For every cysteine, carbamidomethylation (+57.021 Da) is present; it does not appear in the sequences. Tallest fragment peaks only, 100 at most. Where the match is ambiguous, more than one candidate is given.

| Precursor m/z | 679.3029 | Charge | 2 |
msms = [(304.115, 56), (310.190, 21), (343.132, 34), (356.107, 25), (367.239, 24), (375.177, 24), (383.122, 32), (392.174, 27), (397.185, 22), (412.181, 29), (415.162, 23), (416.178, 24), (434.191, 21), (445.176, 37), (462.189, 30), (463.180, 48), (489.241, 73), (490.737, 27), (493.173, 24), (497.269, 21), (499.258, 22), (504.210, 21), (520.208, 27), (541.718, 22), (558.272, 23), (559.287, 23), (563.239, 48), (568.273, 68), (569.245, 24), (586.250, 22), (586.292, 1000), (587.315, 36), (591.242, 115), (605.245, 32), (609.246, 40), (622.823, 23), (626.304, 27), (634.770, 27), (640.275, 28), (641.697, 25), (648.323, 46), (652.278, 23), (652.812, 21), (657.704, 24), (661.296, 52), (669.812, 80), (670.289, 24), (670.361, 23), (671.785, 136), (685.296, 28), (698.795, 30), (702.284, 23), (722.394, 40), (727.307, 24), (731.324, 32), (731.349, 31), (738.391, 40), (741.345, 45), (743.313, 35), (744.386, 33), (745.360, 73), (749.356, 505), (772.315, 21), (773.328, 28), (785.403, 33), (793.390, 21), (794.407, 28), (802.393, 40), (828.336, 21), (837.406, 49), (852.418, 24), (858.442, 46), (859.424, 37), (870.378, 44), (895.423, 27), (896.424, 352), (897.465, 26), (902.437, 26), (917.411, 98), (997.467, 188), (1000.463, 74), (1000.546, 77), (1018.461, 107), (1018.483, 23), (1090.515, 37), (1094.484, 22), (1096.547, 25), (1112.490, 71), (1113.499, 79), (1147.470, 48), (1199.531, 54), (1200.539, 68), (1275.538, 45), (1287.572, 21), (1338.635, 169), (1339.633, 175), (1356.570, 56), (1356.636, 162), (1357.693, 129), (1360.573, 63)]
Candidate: ASSDTFYPGQER (prob. 99%)
Mods: none | Formula: C58H84N16O22 | Measured neutral mass: 1356.591 Da | Specificity: one end was not made by the enzyme
Peak annotations: 304.12 internal SDT; 375.18 y(6) 2+; 412.18 internal PGQE; 462.19 b(5); 489.24 y(4); 568.27 y(5)-H2O; 586.29 y(5); 591.24 b(6)-H2O; 609.25 b(6); 634.77 y(11)-H2O 2+; 670.29 precursor-H2O 2+; 731.35 y(6)-H2O; 749.36 y(6); 772.32 b(7); 896.42 y(7); 997.47 y(8); 1094.48 y(9)-H2O; 1112.49 y(9); 1113.50 y(9) isotope; 1199.53 y(10); 1200.54 y(10) isotope

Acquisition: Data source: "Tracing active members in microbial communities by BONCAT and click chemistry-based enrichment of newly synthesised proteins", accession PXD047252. The study's record names Saccharomyces cerevisiae and Escherichia coli str. K-12 substr. W3110. Experimental condition: extract: newly synthesised protein eluate (amino acid-blocked streptavidin beads). Enzyme used for proteolysis: trypsin. Data were collected on Bruker Daltonics timsTOF series.